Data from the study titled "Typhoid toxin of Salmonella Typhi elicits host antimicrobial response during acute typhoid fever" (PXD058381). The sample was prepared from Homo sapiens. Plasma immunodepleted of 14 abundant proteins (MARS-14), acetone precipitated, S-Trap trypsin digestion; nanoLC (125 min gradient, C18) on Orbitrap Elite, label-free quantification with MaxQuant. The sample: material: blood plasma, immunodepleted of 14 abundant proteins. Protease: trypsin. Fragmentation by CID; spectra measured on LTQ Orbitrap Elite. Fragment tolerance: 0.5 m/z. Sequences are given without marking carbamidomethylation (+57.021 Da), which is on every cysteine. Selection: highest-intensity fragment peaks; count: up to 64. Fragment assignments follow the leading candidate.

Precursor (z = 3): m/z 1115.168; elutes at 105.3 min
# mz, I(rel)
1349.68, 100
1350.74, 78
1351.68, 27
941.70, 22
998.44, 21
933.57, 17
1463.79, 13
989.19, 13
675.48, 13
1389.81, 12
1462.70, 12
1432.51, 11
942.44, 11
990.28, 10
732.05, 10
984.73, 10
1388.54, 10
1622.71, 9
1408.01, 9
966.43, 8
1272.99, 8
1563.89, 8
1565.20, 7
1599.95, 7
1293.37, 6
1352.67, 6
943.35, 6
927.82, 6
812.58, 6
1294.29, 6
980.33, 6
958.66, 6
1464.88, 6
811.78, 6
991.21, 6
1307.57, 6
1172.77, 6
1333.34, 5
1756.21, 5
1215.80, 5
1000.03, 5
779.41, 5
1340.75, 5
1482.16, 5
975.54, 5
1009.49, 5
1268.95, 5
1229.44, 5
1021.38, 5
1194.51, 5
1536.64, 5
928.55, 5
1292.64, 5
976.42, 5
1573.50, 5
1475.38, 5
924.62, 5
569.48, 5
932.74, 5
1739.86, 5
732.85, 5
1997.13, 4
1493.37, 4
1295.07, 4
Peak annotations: y11 at 1349.68, y11 isotope at 1350.74, b16++ at 941.70, b17++ at 998.44, y12 isotope at 1463.79, b17-H2O++ or b17-NH3++ at 989.19, y11++ at 675.48, y12 at 1462.70, y6 or b6 at 732.05, b23++ at 1388.54, b24-NH3++ or b24-H2O++ at 1408.01, b11 at 1293.37, b11 isotope at 1294.29, b25++ at 1482.16, y13-H2O at 1573.50
Top hit: KDDIM(+15.99)LDEGM(+15.99)LQSLMELPDQYNYGMYAK
Certainty: uncertain
Not ruled out: KDDIM(+15.99)LDEGMLQSLM(+15.99)ELPDQYNYGMYAK (outside chance); KDDIMLDEGM(+15.99)LQSLM(+15.99)ELPDQYNYGMYAK (outside chance)
Too few site-determining ions to place the modification firmly.
Species: Homo sapiens
Precursor neutral mass: 3342.482 Da